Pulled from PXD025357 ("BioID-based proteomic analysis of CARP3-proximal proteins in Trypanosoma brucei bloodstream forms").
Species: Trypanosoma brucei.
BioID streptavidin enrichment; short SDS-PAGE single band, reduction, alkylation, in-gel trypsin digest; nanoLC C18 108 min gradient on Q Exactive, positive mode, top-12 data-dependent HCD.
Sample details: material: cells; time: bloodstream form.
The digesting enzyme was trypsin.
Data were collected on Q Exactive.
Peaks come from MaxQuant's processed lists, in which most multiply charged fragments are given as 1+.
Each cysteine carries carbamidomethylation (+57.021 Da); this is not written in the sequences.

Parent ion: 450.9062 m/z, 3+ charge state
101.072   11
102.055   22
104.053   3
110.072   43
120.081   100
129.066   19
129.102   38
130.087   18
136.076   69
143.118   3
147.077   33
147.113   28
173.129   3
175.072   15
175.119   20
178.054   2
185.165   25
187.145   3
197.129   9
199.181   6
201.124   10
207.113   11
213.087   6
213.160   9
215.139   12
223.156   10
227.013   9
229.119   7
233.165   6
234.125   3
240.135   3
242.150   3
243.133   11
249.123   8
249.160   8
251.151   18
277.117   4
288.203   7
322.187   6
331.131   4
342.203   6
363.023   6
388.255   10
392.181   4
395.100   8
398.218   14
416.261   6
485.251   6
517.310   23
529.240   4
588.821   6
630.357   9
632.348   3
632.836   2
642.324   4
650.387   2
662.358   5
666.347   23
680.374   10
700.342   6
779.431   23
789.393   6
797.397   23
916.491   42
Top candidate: SSFLHIYDLQK
Estimated confidence: 0.99
Formula: C63H95N15O18
Share of listed intensity explained: 61%
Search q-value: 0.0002
From protein: Uncharacterized protein (Tb03.5L5.770, Q580S1)
Location: 438-448
Order taken from the database: F3-L4, Y7-D8, L9-Q10
Ions assigned: immonium F 120.08; immonium Y 136.08; immonium H 110.07; y7 916.49; y1-H2O 129.10; a2 147.08; y1 147.11; y5 666.35; y6 779.43; LH internal 251.15; y1-NH3 130.09; b2 175.07; FLH internal 398.22; immonium Q 101.07; LH-CO internal 223.16; y3 388.26; DL-CO internal 201.12; DL internal 229.12; y9^2+ 588.82; SFLH internal 485.25; IYD internal 392.18; HIYD internal 529.24; LQ internal 242.15; y10^2+ 632.35